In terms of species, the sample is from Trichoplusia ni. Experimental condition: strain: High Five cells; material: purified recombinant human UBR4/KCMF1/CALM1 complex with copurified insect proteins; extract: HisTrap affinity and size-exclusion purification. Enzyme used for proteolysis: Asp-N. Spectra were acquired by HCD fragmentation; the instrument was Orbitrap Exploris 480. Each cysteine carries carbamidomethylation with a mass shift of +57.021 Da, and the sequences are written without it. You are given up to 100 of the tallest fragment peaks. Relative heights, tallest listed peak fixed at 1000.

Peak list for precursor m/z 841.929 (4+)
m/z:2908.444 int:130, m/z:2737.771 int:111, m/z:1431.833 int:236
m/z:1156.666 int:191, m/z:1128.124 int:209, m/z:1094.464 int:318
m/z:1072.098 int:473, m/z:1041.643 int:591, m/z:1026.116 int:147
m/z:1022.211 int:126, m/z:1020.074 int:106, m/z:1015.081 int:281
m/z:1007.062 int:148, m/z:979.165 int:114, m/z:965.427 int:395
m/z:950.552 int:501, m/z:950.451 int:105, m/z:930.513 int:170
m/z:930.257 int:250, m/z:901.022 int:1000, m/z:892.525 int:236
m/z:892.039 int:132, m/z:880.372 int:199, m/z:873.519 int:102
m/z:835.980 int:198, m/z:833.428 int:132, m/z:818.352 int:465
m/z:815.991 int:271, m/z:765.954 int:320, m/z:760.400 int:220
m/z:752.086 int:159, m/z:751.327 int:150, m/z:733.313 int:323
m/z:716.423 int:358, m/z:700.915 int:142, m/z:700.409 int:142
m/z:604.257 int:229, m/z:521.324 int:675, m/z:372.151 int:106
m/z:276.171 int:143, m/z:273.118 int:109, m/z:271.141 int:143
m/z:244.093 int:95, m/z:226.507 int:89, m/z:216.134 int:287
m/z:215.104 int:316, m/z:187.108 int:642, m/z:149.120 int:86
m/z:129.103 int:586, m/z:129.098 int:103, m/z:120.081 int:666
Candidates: {"DVSKN[+0.9840]GSEFEQNEVGNVVFKDPIAREKSKL": "80%"}
Precursor neutral mass: 3363.687 Da
Assignments:
- 1041.643: y9+
- 521.324: y9++
- 1156.666: y10+ +D
- 1431.833: y12+ +FK
- 716.423: y12++
- 765.954: y13++ +V
- 901.022: y16++ +GNV
- 950.552: y17++ +V
- 1015.081: y18++ +E
- 1072.098: y19++ +N
- 979.165: y26+++
- 215.104: b2+ +DV
- 818.352: b8+
- 965.427: b9+ +F
- 1094.464: b10+ +E
- 733.313: b13++ +QNE
- 187.108: a2+
- 216.134: int. SK
- 244.093: int. NE
- 271.141: int. VGN
- 276.171: int. FK
- 372.151: int. EQN
- 120.081: imm F